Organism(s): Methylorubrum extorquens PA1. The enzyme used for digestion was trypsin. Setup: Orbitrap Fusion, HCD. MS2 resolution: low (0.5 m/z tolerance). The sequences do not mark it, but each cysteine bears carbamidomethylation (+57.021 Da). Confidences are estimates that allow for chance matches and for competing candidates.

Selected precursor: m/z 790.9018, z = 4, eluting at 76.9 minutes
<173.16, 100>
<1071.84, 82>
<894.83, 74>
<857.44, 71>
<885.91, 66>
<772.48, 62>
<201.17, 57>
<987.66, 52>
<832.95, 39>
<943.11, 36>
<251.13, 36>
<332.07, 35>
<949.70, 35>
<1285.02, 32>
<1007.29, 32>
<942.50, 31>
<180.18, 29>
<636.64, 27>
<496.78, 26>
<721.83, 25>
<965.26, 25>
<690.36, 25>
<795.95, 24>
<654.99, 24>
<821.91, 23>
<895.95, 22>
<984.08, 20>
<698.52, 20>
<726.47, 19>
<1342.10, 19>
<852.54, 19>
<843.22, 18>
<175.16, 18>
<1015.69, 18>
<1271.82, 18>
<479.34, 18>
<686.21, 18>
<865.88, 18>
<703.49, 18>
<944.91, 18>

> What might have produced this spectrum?
1) TVMFLGEQIEDQKVTAVYFNQGMKVER [99%]

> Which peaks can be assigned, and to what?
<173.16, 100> [a2]
<1071.84, 82> [y18(2+)]
<894.83, 74> [y23(3+)]
<857.44, 71> [y22(3+)]
<885.91, 66> [y15(2+)]
<772.48, 62> [unassigned]
<201.17, 57> [b2]
<987.66, 52> [y25(3+)]
<832.95, 39> [unassigned]
<943.11, 36> [unassigned]
<251.13, 36> [unassigned]
<332.07, 35> [b3]
<949.70, 35> [y16(2+)]
<1285.02, 32> [y22(2+)]
<1007.29, 32> [y17(2+)]
<942.50, 31> [unassigned]
<180.18, 29> [unassigned]
<636.64, 27> [y10(2+)]
<496.78, 26> [unassigned]
<721.83, 25> [y12(2+)]
<965.26, 25> [unassigned]
<690.36, 25> [unassigned]
<795.95, 24> [unassigned]
<654.99, 24> [unassigned]
<821.91, 23> [y14(2+)]
<895.95, 22> [unassigned]
<984.08, 20> [unassigned]
<698.52, 20> [unassigned]
<726.47, 19> [unassigned]
<1342.10, 19> [y23(2+)]
<852.54, 19> [unassigned]
<843.22, 18> [unassigned]
<175.16, 18> [y1]
<1015.69, 18> [unassigned]
<1271.82, 18> [y10]
<479.34, 18> [b4]
<686.21, 18> [y11(2+)]
<865.88, 18> [unassigned]
<703.49, 18> [unassigned]
<944.91, 18> [unassigned]

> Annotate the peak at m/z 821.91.
m/z: 821.91 | Ion: y14(2+) | Description: the last 14 residues (VTAVYFNQGMKVER), charge 2+